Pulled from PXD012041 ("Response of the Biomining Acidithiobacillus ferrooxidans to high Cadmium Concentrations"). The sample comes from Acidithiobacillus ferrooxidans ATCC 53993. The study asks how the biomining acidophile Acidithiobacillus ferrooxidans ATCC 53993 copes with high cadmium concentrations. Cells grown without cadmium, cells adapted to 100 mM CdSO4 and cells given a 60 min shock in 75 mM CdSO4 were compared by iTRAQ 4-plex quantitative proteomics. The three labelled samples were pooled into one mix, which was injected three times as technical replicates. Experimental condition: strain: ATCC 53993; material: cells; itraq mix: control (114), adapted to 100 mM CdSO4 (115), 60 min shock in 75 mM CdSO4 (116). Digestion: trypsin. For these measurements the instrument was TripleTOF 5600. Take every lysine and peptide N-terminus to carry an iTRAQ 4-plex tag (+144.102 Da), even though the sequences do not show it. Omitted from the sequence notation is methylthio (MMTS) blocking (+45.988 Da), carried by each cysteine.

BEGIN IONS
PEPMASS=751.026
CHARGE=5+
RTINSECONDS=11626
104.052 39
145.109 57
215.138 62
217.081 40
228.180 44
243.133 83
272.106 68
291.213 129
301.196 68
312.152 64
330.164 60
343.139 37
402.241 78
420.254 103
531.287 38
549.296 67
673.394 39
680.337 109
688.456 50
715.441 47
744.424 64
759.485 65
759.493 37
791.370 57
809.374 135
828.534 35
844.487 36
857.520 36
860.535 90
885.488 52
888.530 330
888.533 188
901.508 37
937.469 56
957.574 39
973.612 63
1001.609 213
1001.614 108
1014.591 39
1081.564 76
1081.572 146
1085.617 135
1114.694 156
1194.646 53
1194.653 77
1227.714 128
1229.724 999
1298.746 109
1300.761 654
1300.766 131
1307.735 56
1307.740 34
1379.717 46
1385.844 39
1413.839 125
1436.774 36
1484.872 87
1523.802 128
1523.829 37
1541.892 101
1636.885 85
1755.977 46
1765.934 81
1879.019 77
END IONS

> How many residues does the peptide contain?
The peptide is 29 residues long.

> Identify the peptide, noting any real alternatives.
{"ALSKAEILDAIAGMTVLELSELIKEMEEK": "99%"}

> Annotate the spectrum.
imm M at 104.05, intact tag at 145.11, internal EI-CO at 215.14, internal SE at 217.08, internal EI at 243.13, y(1) at 291.21, internal ELS-H2O at 312.15, internal ELS at 330.16, y(2)-H2O at 402.24, y(2) at 420.25, y(3)-H2O at 531.29, y(3) at 549.30, y(4) at 680.34, b(4) at 688.46, b(5) at 759.49, y(5)-H2O at 791.37, y(5) at 809.37, a(6) at 860.54, b(6) at 888.53, b(7) at 1001.61, y(6) at 1081.57, b(8) at 1114.69, y(7) at 1194.65, b(9) at 1229.72, b(10) at 1300.77, y(8) at 1307.74, a(11) at 1385.84, b(11) at 1413.84, y(9) at 1436.77, b(12) at 1484.87, y(25)-NH3^2+ at 1523.80, y(10) at 1523.83, b(13) at 1541.89, y(11) at 1636.89, b(15)-H2O at 1755.98, y(12) at 1765.93, y(13) at 1879.02